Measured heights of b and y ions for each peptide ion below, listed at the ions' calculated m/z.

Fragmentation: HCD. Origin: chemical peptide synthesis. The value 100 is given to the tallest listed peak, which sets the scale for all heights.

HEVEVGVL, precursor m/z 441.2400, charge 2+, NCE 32
132.102	79	y1
231.170	8	y2
248.114	2	b4^2
267.109	50	b2
297.648	3	b5^2
366.177	23	b3
495.220	53	b4
594.288	13	b5
651.310	100	b6
750.378	15	b7

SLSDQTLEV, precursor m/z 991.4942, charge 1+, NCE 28
201.123	29	b2
247.129	11	y2
288.155	23	b3
403.182	27	b4
531.241	42	b5
589.319	11	y5
632.289	100	b6
745.373	41	b7
874.415	37	b8

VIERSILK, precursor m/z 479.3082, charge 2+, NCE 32
147.113	81	y1
213.160	15	b2
260.197	30	y2
429.774	34	y7^2
498.303	8	b4
585.336	37	b5
616.414	13	y5
698.420	100	b6
745.457	79	y6
811.504	97	b7
858.541	44	y7

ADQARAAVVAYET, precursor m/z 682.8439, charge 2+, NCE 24
120.066	8	y1
249.108	28	y2
315.130	2	b3
392.209	7	b8^2
412.171	16	y3
441.743	37	b9^2
477.262	64	b10^2
483.209	13	y4
542.268	3	b5
558.793	26	b11^2
582.277	11	y5
613.305	4	b6
623.315	18	b12^2
684.342	14	b7
783.411	45	b8
882.479	66	b9
953.516	100	b10
1116.580	51	b11

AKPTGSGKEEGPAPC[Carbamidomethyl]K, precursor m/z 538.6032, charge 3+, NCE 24
200.139	17	b2
404.196	2	y3
608.785	4	y12^2
629.308	2	y6
659.309	4	y13^2
707.835	100	y14^2